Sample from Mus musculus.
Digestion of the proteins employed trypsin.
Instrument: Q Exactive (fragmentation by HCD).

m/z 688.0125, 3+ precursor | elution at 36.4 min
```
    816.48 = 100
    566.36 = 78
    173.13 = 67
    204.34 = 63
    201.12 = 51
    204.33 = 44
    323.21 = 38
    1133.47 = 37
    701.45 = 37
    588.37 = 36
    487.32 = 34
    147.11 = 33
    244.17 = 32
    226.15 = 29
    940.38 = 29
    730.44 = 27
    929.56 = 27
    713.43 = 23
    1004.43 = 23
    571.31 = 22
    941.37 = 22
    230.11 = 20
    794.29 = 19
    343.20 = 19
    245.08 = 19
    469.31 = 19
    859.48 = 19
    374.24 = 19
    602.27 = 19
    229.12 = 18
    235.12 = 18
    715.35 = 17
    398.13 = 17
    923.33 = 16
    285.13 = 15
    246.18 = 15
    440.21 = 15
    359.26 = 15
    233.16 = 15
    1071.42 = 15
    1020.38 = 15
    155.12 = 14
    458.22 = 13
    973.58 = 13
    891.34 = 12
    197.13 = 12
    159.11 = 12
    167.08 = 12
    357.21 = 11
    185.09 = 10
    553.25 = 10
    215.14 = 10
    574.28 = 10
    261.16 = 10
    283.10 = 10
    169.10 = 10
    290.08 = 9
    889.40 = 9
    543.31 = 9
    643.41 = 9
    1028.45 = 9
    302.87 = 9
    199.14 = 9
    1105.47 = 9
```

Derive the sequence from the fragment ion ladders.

Precursor neutral mass is 2061.016 Da (m/z 688.0125, charge state 3+).

y ladder, starting at 19.018 for water plus a proton, read from the C-terminus:
y1 147.11: +128.09 = K
y2 246.18: +99.07 = V
y3 359.26: +113.08 = L/I
y4 487.32: +128.06 = Q
y5 588.37: +101.05 = T
y6 701.45: +113.08 = L/I
y7 816.48: +115.03 = D
y8 929.56: +113.08 = L/I
Subtract the last y ion from the whole peptide (MH+): 1132.46 = residues not identified by this step

b ladder from the N-terminus, baseline proton = 1.007:
b? 715.35: +714.34 = residues not identified by this step
b? 889.40: +174.05 = a mass that would fit S + S
b? 1004.43: +115.03 = D
b? 1133.47: +129.04 = E

So far the sequence reads [714.34][174.05]DELDLTQLVK, with masses in place of the unread parts. L = Leu or Ile.

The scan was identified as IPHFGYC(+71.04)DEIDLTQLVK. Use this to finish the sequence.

714.34: IPHFGY, 714.349 by calculation
174.05: C(+71.04), 174.046 by calculation
The whole peptide comes to 2061.024 Da, against 2061.016 measured.

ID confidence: 0.90
Fragment ions:
147.11  y1
246.18  y2
359.26  y3
487.32  y4
244.17  y4²⁺
588.37  y5
701.45  y6
816.48  y7
929.56  y8
715.35  b6
889.40  b7
1004.43  b8
1133.47  b9
469.31  y4-H2O
1105.47  a9
343.20  int. LTQ
458.22  int. DLTQ
602.27  int. PHFGY